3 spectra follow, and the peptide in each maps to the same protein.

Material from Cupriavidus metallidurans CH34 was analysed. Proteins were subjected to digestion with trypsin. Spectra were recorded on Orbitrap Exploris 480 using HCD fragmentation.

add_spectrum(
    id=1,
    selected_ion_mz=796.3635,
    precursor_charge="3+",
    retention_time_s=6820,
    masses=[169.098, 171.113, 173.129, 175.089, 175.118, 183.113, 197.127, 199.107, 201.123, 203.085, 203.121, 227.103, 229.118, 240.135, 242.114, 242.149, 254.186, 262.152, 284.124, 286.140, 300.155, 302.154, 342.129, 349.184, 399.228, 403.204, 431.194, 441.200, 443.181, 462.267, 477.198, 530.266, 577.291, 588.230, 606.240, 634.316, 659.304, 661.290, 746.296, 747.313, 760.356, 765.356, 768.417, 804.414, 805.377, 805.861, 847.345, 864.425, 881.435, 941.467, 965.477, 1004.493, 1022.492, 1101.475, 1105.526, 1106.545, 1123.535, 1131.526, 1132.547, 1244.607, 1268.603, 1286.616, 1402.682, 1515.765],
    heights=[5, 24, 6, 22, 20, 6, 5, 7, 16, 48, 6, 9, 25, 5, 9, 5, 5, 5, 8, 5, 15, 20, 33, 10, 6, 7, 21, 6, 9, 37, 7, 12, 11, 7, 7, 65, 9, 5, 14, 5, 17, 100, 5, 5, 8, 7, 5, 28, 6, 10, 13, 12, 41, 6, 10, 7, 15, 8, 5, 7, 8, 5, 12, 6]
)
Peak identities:
175.118 y1
262.152 y2
349.184 y3
462.267 y4
577.291 y5
634.316 y6
765.356 y7
864.425 y8
965.477 y9
1022.492 y10
1123.535 y11
1286.616 y12
203.085 b2
302.154 b3
431.194 b4
530.266 b5
659.304 b6
760.356 b7
1101.475 b10
1004.493 y10-H2O
1105.526 y11-H2O
1268.603 y12-H2O
805.861 y15-NH3 2+
175.089 a2
403.204 a4
171.113 AV internal
173.129 TV-CO internal
183.113 TV-H2O internal
199.107 TP internal
201.123 TV internal
227.103 PE internal
229.118 VE internal
286.140 GDL internal
300.155 AVE internal
342.129 PED internal
606.240 PEDYT internal
Call: MAVEVETPEDYTGTVMGDLSSR
Certainty: 99%
Also possible: none

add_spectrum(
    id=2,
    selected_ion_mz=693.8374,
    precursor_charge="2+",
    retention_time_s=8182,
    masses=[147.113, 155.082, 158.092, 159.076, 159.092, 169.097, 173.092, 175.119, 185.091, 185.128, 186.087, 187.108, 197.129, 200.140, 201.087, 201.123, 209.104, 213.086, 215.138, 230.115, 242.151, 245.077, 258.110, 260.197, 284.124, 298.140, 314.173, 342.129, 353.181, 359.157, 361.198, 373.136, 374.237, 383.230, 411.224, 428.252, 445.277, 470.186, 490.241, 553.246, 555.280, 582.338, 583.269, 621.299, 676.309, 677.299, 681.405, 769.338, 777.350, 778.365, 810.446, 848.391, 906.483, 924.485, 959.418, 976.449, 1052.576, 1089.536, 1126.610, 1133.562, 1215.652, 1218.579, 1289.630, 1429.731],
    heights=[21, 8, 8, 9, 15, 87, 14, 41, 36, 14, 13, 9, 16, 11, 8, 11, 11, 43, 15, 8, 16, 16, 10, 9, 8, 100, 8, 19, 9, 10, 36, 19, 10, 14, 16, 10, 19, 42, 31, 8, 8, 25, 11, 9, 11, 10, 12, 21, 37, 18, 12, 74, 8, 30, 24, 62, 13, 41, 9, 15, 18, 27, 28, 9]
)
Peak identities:
175.119 y1
361.198 y2
490.241 y3
676.309 y5
777.350 y6
848.391 y7
976.449 y8
1089.536 y9
1218.579 y10
169.097 b2
298.140 b3
411.224 b4
158.092 y1-NH3
959.418 y8-NH3
383.230 a4
155.082 AT-H2O internal
173.092 AT internal
201.087 AE internal
242.151 LQ internal
245.077 DE internal
314.173 AEL internal
359.157 ATAD internal
159.092 Imm-W
Call: PAELQATADEWR
Certainty: 99%
Also possible: none

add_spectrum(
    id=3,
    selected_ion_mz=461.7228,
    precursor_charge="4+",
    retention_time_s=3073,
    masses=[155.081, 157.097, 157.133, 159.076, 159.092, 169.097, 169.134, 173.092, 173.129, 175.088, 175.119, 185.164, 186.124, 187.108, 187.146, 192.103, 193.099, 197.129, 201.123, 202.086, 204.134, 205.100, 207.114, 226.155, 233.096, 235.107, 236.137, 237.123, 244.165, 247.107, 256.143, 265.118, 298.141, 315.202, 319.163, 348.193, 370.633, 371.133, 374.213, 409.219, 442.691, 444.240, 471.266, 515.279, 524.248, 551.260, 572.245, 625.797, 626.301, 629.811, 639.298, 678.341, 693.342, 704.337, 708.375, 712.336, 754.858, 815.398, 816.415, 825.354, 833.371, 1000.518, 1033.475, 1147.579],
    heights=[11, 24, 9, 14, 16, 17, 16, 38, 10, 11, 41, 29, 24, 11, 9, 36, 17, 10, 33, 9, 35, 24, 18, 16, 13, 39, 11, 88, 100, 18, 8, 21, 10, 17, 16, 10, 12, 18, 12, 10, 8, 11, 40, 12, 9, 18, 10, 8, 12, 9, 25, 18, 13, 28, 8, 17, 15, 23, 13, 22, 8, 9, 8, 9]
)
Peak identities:
244.165 y2
315.202 y3
444.240 y4
515.279 y5
678.341 y6
815.398 y7
1000.518 y8
1147.579 y9
704.337 y11 2+
754.858 y12 2+
173.092 b2
226.155 y2-H2O
629.811 y10-H2O 2+
155.081 b2-H2O
Call: ATYTMEFK[+57.0215]HYAEAPK
Certainty: 90%
Also possible: none

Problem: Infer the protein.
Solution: Elongation factor G 1 (fusA1, Q1LI29).

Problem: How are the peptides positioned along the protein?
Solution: PAELQATADEWR (208-219), MAVEVETPEDYTGTVMGDLSSR (614-635), ATYTMEFKHYAEAPK (676-690).

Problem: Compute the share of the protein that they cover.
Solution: Covered residues: 49/703 (7%).